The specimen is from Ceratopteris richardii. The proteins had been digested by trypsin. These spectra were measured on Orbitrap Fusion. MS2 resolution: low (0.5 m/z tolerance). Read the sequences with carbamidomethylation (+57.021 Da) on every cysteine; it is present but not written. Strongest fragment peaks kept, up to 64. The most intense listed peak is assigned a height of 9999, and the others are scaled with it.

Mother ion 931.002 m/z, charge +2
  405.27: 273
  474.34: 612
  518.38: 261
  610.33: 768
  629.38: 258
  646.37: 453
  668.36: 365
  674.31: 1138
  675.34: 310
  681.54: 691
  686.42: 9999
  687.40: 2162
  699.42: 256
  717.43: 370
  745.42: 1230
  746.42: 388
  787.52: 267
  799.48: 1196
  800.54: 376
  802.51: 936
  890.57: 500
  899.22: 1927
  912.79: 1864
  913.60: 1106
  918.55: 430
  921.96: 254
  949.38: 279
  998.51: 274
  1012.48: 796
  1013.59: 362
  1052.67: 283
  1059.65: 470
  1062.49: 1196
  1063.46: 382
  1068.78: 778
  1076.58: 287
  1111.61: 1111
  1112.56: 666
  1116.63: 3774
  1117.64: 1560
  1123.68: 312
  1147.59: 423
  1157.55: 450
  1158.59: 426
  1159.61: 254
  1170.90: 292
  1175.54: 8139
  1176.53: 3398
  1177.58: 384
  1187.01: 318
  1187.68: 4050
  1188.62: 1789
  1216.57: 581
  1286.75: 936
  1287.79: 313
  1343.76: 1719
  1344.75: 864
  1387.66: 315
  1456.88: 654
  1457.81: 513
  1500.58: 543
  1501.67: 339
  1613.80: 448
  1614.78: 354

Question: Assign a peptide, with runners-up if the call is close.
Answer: WAM(ox)LGVAGM(ox)LIPDLLTK
Confidence: secure, 99%

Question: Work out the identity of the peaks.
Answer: {"405.27": "b(3)", "474.34": "y(4)", "518.38": "b(4)", "646.37": "a(6)", "668.36": "y(6)-H2O", "674.31": "b(6)", "675.34": "b(6) iso1", "686.42": "y(6)", "687.40": "y(6) iso1", "717.43": "a(7)", "745.42": "b(7)", "746.42": "b(7) iso1", "799.48": "y(7)", "800.54": "y(7) iso1", "802.51": "y(15)(2+) or b(8)", "921.96": "p-H2O(2+)", "949.38": "b(9)", "1059.65": "y(9)", "1062.49": "b(10)", "1063.46": "b(10) iso1", "1116.63": "y(10)", "1117.64": "y(10) iso1", "1147.59": "a(11)", "1157.55": "b(11)-H2O", "1175.54": "b(11)", "1176.53": "b(11) iso1", "1187.68": "y(11)", "1188.62": "y(11) iso1", "1286.75": "y(12)", "1287.79": "y(12) iso1", "1343.76": "y(13)", "1344.75": "y(13) iso1", "1387.66": "b(13)", "1456.88": "y(14)", "1457.81": "y(14) iso1", "1613.80": "b(15)", "1614.78": "b(15) iso1"}

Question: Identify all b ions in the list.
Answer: b3, b4, b6, b7, b9, b10, b11, b13 and b15.